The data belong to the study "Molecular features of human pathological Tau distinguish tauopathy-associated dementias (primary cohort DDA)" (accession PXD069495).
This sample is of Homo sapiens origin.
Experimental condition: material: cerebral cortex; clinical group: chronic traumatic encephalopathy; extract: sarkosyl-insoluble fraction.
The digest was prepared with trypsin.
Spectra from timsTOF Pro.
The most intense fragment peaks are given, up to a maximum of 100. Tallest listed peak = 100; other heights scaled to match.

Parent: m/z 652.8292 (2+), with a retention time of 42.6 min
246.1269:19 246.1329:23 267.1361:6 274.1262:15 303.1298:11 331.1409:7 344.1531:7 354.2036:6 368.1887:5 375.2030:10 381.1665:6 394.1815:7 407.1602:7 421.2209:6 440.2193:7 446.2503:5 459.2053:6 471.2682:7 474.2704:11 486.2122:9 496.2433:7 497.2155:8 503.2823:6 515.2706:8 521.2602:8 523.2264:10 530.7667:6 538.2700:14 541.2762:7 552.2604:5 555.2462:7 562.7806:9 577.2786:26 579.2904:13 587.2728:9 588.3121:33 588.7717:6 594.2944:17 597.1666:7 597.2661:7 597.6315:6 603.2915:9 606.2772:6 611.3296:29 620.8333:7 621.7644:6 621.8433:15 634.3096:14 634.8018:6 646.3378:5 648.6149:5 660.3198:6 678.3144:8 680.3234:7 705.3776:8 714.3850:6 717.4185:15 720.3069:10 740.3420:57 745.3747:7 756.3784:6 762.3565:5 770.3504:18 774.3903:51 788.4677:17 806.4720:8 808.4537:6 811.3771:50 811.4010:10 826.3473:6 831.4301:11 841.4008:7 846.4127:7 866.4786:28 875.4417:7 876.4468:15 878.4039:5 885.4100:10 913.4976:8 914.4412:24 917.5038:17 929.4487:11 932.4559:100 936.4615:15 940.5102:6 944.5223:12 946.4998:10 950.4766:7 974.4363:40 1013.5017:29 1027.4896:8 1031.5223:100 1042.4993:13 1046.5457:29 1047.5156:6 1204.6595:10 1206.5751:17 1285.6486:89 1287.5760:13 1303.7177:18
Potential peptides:
1. VC(+71.04)VGTWNVNGGK (prob. 0.99)
Modified residues: propionamide on C2; Formula: C56H89N17O17S; Calculated mass: 1303.6343 Da; Error: +7.3 ppm; Matched intensity: 29%; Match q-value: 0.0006; Protein: Synaptojanin-1 (SYNJ1, O43426); Position in protein: 535-546; Taxon: Homo sapiens; Observed mass: 1303.644 Da
Matched peaks:
a2 246.1269
b2 274.1262
y4 375.2030
y5 474.2704
y6 588.3121
y11-H2O^2 594.2944
y11^2 603.2915
y7 774.3903
y8 875.4417
y9-H2O 914.4412
y9 932.4559
y10-H2O 1013.5017
y10 1031.5223